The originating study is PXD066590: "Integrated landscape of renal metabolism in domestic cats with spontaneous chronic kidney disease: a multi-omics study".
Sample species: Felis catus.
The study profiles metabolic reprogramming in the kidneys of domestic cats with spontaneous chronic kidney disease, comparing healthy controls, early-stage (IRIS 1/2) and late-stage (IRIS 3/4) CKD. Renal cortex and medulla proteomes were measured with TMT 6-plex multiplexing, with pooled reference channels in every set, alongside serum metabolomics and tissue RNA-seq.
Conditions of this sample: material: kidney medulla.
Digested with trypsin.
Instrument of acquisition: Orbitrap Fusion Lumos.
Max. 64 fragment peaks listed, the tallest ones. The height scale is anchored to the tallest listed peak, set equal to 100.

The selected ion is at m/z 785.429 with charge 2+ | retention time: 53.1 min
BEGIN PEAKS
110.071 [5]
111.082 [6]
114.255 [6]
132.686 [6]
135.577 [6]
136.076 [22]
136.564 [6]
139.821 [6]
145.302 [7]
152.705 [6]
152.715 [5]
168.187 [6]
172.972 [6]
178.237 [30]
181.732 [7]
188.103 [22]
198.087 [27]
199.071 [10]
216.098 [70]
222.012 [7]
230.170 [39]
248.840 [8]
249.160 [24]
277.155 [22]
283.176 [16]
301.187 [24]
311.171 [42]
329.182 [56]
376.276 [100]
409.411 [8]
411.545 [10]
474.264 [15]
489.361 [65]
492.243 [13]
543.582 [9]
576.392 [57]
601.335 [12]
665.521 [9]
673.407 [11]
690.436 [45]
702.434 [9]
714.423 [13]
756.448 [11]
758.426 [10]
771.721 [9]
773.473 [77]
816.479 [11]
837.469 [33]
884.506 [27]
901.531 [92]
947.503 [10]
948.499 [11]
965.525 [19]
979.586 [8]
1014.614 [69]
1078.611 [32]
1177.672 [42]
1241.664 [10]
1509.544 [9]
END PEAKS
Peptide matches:
1. NTLYLQM[+15.9949]NSLK[+229.1629] [moderate]
2. NTIYLQM[+15.9949]NSLK[+229.1629] [very low]
Leucine and isoleucine cannot be told apart here.
Measured neutral mass: 1568.843 Da
What each peak is under the best match: immonium Y = 136.08, a2 = 188.10, b2-18 = 198.09, b2-17 = 199.07, b2 = 216.10, whole tag = 230.17, int LY-28 = 249.16, int LY = 277.16, a3 = 301.19, b3-18 = 311.17, b3 = 329.18, y1 = 376.28, y6-18^2 = 474.26, y2 = 489.36, b4 = 492.24, y3 = 576.39, y4-17 = 673.41, y4 = 690.44, y5-64 = 773.47, y5 = 837.47, y6-64 = 901.53, y6-17 = 948.50, y6 = 965.53, y7-64 = 1014.61, y7 = 1078.61, y8-64 = 1177.67, y8 = 1241.66